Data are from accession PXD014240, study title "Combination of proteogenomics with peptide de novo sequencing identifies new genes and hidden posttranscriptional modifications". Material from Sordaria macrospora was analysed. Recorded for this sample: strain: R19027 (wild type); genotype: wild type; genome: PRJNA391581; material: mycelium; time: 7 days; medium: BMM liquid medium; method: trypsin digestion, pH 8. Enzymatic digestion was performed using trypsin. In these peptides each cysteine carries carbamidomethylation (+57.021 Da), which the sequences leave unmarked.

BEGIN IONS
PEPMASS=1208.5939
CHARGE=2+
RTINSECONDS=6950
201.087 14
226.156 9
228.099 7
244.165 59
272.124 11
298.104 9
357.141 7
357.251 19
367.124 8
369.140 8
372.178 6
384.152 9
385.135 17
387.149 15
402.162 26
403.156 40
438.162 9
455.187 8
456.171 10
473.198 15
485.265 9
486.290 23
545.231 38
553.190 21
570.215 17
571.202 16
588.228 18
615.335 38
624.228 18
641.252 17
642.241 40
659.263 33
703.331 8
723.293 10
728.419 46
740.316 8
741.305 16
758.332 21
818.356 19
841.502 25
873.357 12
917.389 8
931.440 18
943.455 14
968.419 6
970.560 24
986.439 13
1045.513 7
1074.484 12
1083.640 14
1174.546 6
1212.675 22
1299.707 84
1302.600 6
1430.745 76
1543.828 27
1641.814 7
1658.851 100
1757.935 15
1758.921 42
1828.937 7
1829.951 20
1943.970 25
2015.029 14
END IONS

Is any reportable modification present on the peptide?
No, none.

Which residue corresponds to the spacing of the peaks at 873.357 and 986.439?
Peak-to-peak difference 113.082; matches leucine or isoleucine (L/I), residue mass 113.084.

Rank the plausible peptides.
SNAEADAVDLMSELEIIEELPK
Estimated confidence: 99%

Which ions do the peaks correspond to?
y(2)	244.165
y(3)	357.251
y(4)	486.290
y(5)	615.335
y(6)	728.419
y(7)	841.502
y(9)	1083.640
y(10)	1212.675
y(11)	1299.707
y(12)	1430.745
y(13)	1543.828
y(14)	1658.851
y(15)	1757.935
y(17)	1943.970
y(18)	2015.029
b(4)	402.162
b(5)	473.198
b(6)	588.228
b(7)	659.263
b(8)	758.332
b(9)	873.357
b(10)	986.439
y(2)-H2O	226.156
y(14)-NH3	1641.814
b(4)-H2O	384.152
b(4)-NH3	385.135
b(5)-H2O	455.187
b(5)-NH3	456.171
b(6)-H2O	570.215
b(6)-NH3	571.202
b(7)-H2O	641.252
b(7)-NH3	642.241
b(8)-H2O	740.316
b(8)-NH3	741.305
int AE	201.087
int AEA	272.124
int ELE	372.178
int AEAD	387.149

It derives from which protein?
26S proteasome regulatory subunit RPN1 (SMACR_04798, A0A8S9A7L0), residues 202 to 223.